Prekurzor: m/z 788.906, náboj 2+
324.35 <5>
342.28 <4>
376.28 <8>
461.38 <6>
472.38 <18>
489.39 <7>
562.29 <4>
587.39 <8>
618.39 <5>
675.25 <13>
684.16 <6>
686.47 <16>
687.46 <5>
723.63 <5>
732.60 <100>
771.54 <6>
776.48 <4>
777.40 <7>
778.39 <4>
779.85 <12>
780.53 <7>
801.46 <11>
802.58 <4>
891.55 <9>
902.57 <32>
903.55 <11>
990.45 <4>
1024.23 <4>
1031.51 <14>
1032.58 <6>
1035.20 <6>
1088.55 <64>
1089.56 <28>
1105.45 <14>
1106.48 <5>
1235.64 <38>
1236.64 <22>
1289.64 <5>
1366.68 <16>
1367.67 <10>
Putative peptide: LPMFGETDVDAILR, probability 99%
Modified residues: none
Calculated monoisotopic mass: 1575.7967 Da
Bond coverage: 11 of 13
Order not fixed by the main ion series: A11-I12, L13-R14
Peak assignments: 342.28 b3; 461.38 a4; 472.38 y4; 489.39 b4; 587.39 y5; 618.39 y11(2+); 675.25 b6; 686.47 y6; 687.46 y6 M+1; 732.60 y13(2+); 776.48 b7; 779.85 p-H2O(2+); 801.46 y7; 802.58 y7 M+1; 891.55 b8; 902.57 y8; 903.55 y8 M+1; 990.45 b9; 1031.51 y9; 1032.58 y9 M+1; 1088.55 y10; 1089.56 y10 M+1; 1105.45 b10; 1106.48 b10 M+1; 1235.64 y11; 1236.64 y11 M+1; 1289.64 b12; 1366.68 y12; 1367.67 y12 M+1

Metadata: The study covers Bathymodiolus thermophilus and Bathymodiolus azoricus. The sample: material: gill tissue. The digesting enzyme was trypsin. Fragment masses are of low resolution, good to about 0.5 m/z.